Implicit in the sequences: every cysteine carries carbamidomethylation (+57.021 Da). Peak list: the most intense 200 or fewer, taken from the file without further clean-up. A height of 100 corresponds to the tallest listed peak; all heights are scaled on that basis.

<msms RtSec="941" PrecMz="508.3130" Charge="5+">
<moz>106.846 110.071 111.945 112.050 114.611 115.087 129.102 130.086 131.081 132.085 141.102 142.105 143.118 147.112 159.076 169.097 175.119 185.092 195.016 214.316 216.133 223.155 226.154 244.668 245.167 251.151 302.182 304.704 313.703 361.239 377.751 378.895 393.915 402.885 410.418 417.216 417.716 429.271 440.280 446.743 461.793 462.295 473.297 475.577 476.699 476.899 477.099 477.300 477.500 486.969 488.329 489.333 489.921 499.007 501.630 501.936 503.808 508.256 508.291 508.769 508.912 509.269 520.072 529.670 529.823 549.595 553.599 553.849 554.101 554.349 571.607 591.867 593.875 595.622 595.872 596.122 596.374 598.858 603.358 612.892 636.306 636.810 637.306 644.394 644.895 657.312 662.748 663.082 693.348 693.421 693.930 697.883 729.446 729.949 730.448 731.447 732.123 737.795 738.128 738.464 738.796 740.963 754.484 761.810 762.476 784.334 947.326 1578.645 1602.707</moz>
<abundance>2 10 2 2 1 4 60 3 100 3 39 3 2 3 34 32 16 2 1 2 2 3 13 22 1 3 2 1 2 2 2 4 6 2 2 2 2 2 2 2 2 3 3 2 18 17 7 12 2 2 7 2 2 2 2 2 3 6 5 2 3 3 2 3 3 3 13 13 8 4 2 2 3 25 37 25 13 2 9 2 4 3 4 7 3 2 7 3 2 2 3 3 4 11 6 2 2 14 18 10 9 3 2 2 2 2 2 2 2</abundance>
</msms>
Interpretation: SAPAPKKGSKKAVTKAQKKDGKKR
Confidence: good
PTMs: none
Calculated mass: 2536.5289 Da
Precursor mass error: -0.1 ppm
Intensity explained: 41%
Bonds covered: 11 of 23
Order not shown by the fragments: S1-A2, P3-A4, P5-K6, K7-K11, A16-K19, G21-K23
Peak identities: 131.081 -> a2 | 159.076 -> b2 | 244.668 -> y4(2+) | 476.699 -> y22(5+) | 738.128 -> y20(3+)+i | 476.899 -> y22(5+)+i | 175.119 -> y1 | 737.795 -> y20(3+) | 477.300 -> y22(5+)+3i | 738.464 -> y20(3+)+2i | 603.358 -> y5 | 738.796 -> y20(3+)+3i | 488.329 -> y4 | 662.748 -> y18(3+) | 477.099 -> y22(5+)+2i | 644.394 -> y11(2+) | 729.446 -> y13(2+) | 132.085 -> a2+i | 663.082 -> y18(3+)+i | 644.895 -> y11(2+)+i | 529.823 -> y9(2+) | 593.875 -> y10(2+) | 693.930 -> y12(2+) | 489.333 -> y4+i | 302.182 -> y5(2+)

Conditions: The material is from Homo sapiens. Digestion was done with trypsin. Fragmentation was done with HCD.